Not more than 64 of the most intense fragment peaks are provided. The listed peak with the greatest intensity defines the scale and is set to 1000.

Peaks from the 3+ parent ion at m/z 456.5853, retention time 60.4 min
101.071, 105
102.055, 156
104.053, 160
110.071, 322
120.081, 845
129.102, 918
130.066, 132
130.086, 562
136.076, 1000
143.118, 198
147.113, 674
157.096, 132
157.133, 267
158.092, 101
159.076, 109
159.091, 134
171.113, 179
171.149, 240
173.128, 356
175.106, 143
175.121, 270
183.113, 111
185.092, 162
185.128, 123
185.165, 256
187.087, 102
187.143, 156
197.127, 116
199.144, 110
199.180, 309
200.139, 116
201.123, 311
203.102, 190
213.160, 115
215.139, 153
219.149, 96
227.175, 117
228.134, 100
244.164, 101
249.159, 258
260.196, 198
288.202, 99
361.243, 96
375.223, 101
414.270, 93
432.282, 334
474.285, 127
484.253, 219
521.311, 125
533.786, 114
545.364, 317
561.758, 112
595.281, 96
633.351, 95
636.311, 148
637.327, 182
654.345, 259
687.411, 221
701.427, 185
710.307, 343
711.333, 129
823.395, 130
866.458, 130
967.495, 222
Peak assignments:
| m/z | ion |
|---|---|
| 147.113 | y1 |
| 260.196 | y2 |
| 361.243 | y3 |
| 432.282 | y4 |
| 545.364 | y5 |
| 201.123 | b2 |
| 595.281 | b5 |
| 710.307 | b6 |
| 823.395 | b7 |
| 129.102 | y1-H2O |
| 130.086 | y1-NH3 |
| 414.270 | y4-H2O |
| 183.113 | b2-H2O |
| 173.128 | a2 |
| 101.071 | imm(Q) |
| 102.055 | imm(E) |
| 110.071 | imm(H) |
First choice: SLHQEDIIATIK - 0.90
Elemental formula: C60H102N16O20 | Calculated mass: 1366.7456 Da | Precursor neutral mass: 1366.734 Da

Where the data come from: Enzyme used for proteolysis: trypsin.